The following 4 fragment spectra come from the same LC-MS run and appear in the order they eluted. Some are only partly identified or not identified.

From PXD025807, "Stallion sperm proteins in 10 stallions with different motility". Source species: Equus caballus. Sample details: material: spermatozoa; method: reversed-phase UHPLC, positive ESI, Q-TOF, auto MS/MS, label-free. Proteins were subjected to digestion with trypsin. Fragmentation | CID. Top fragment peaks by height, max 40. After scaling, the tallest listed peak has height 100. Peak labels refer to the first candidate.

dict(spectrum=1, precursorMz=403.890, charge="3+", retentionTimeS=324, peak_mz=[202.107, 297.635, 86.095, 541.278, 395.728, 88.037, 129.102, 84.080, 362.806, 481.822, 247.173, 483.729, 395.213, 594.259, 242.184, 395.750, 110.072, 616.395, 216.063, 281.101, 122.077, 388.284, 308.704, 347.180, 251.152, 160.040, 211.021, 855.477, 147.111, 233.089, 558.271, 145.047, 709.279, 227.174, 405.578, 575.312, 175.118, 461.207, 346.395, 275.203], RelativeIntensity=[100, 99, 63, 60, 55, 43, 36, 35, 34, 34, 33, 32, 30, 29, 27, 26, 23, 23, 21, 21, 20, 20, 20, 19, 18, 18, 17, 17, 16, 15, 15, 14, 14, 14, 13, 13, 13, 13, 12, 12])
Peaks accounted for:
ion	m/z
imm(K-NH3)	84.080
imm(L/I)	86.095
imm(D)	88.037
imm(H)	110.072
y1-H2O	129.102
y1	147.111
b2	251.152
y2	275.203
b5^2+	297.635
y5^2+	308.704
b3-H2O	347.180
y3	388.284
b5	594.259
y5	616.395
b6	709.279
Assignment: HLNNDDILKK
Probability correct: 99%
Runners-up: nothing close

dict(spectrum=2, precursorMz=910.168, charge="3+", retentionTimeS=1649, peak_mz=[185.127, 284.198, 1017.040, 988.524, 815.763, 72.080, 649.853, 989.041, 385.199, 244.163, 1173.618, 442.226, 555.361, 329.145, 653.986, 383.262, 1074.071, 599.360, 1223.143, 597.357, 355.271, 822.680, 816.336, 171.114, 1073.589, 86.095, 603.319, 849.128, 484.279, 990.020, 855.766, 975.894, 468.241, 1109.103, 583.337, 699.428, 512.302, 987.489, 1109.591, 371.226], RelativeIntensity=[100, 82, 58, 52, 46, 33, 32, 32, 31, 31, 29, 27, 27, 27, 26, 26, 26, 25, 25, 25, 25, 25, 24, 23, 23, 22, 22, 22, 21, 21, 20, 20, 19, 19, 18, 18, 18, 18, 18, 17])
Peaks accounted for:
ion	m/z
imm(V)	72.080
imm(L/I)	86.095
b2	185.127
y2	244.163
b3	284.198
a4	355.271
internal-EKL	371.226
b4	383.262
internal-PSEK	442.226
internal-EQLP	468.241
y8-NH3^2+	484.279
b5	512.302
b6	583.337
b12^2+	603.319
y17^2+	988.524
y18^2+	1017.040
y19^2+	1073.589
y20^2+	1109.103
y21^2+	1173.618
y22^2+	1223.143
Assignment: LAVVEALGPMSHLLPSEKLEEQLPK
Probability correct: 90%
Runners-up: nothing close

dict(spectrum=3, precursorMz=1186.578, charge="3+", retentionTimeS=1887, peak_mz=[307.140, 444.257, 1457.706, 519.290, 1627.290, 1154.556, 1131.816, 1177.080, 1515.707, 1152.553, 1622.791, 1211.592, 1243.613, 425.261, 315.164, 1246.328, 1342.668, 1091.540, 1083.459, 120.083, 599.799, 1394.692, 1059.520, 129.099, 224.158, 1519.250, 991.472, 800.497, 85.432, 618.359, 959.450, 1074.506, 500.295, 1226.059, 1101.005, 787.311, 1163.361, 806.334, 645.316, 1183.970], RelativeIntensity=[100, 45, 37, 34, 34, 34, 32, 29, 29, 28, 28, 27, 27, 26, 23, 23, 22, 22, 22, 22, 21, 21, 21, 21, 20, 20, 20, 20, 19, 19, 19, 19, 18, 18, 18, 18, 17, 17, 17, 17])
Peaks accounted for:
ion	m/z
imm(F)	120.083
y2	307.140
b3	315.164
y4	519.290
y5	618.359
b21^2+	1152.553
b22^2+	1226.059
y25^2+	1457.706
Assignment: DKATIDQIFQDLDADKDGQVSFNEFVVLVC[Carbamidomethyl]K
Probability correct: 60%
Runners-up: nothing close

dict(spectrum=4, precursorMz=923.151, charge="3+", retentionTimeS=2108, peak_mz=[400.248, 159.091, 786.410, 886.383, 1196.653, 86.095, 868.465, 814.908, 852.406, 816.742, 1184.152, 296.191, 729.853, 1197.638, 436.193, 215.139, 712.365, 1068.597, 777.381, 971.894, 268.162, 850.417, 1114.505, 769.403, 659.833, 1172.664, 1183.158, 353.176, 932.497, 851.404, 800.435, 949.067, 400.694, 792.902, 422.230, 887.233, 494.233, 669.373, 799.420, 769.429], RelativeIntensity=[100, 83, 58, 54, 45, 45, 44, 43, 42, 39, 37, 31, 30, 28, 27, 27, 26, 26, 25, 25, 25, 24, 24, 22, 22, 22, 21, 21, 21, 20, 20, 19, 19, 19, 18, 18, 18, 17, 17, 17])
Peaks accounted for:
ion	m/z
imm(L/I)	86.095
imm(W)	159.091
b2	215.139
b3-H2O	268.162
b12^2+	729.853
y7	769.403
b13-H2O^2+	777.381
b13^2+	786.410
b14^2+	814.908
b15^2+	850.417
y8	868.465
y10	1068.597
y12	1196.653
Assignment: ITAPPDRWFSTWIGASIVTSLSSFK
Probability correct: 90%
Runners-up: nothing close